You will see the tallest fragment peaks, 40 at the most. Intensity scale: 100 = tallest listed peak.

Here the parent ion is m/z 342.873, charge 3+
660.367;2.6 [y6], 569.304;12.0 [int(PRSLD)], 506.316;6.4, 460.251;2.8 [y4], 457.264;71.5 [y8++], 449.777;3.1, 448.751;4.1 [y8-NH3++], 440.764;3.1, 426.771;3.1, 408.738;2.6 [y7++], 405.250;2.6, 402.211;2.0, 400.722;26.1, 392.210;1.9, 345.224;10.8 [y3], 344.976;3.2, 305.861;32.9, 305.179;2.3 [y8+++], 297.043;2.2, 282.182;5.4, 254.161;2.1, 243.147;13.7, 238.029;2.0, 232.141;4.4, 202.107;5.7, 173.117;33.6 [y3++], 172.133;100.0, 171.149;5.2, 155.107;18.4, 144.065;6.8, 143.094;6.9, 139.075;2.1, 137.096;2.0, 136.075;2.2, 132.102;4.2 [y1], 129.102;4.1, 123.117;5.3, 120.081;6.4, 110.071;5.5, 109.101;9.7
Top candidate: IPRSLDGRL (85%); else LPRTRSPSL (15%)
Different peptides fit this precursor.
Matched intensity: 33% | Measured neutral mass: 1025.597 Da

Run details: The analysed material came from Homo sapiens. Proteolytic digestion was not part of the sample preparation. MS instrument: Q Exactive | fragmentation: HCD.